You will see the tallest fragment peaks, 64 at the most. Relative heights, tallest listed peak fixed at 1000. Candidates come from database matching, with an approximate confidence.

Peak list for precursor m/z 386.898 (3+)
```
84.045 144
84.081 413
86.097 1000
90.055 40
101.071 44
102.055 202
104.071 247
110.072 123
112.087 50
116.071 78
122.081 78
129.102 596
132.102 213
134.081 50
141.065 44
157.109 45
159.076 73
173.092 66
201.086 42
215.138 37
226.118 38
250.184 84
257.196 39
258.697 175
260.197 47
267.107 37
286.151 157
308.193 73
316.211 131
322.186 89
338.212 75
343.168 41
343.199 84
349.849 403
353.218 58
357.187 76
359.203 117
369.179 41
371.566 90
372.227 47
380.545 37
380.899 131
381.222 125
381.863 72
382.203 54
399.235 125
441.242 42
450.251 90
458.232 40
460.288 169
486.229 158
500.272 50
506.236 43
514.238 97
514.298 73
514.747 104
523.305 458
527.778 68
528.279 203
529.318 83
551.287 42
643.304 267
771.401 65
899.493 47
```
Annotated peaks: [(132.102, "y1"), (260.197, "y2"), (258.697, "y4^2"), (316.211, "y5^2"), (286.151, "b2"), (399.235, "b3"), (528.279, "b4"), (643.304, "b5"), (771.401, "b6"), (899.493, "b7"), (450.251, "b7^2"), (514.298, "b8^2"), (250.184, "y4-NH3^2"), (441.242, "b7-H2O^2"), (380.899, "precursor-H2O^3"), (381.222, "precursor-NH3^3"), (372.227, "internal DKK"), (84.045, "immonium E-H2O"), (84.081, "immonium K-NH3"), (86.097, "immonium L/I"), (102.055, "immonium E"), (112.087, "immonium R-NH3")]
Best hit: RELEDKKKI
How sure: 0.99
Calculated monoisotopic mass: 1157.6768 Da
Matched intensity: 47%
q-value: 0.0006
Protein's organism: Homo sapiens
Residues whose order the peaks leave open: R1-E2

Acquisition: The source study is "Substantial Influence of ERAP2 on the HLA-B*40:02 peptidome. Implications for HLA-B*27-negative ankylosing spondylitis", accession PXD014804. The sample analysed here came from Homo sapiens. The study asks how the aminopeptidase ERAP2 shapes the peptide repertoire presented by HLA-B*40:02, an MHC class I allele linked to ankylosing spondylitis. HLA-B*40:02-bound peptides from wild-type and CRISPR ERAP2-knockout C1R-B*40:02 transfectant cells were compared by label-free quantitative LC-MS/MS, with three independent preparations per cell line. Experimental condition: strain: HMy2.C1R transfected with HLA-B*40:02; material: B lymphoblastoid cells; extract: HLA class I-bound peptides (W6/32 immunoaffinity, acid elution). No protease digestion was performed before the peptides were measured. Mass spectrometer: Q Exactive. Fragmentation method: HCD.